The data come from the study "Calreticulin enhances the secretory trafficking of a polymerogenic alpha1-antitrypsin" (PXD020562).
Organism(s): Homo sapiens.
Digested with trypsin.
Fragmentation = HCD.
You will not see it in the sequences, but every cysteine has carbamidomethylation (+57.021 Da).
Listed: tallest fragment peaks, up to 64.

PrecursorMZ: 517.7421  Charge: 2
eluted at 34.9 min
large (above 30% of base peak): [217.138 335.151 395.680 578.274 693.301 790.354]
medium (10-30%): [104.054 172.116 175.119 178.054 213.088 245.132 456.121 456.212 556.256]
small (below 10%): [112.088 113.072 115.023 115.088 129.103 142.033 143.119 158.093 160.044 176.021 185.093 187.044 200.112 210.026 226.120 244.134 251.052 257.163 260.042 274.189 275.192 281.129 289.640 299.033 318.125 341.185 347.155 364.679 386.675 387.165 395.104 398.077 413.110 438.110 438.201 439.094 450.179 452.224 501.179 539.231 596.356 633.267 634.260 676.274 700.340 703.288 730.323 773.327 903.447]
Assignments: 175.119 = y1 +R, 335.151 = y2 +C, 450.179 = y3 +D, 578.274 = y4 +K, 289.640 = y4 2+, 693.301 = y5 +D, 347.155 = y5 2+, 790.354 = y6 +P, 395.680 = y6 2+, 903.447 = y7 +L, 452.224 = y7 2+, 245.132 = b2 +ML, 700.340 = b6, 158.093 = y1-NH3, 318.125 = y2-NH3, 281.129 = y4-NH3 2+, 676.274 = y5-NH3, 773.327 = y6-NH3, 386.675 = y6-H2O 2+, 387.165 = y6-NH3 2+, 217.138 = a2, 185.093 = int. PD-CO, 213.088 = int. PD, 341.185 = int. PDK, 456.212 = int. PDKD, 104.054 = imm(M), 112.088 = imm(R-NH3)
Ranking:
1. MLPDKDCR (99%)
Theoretical neutral mass: 1033.4685 Da | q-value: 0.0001 | From protein: Cofilin-1 (CFL1, P23528) | Protein's organism: Homo sapiens | Neutral mass: 1033.470 Da | Order not fixed by the main ion series: none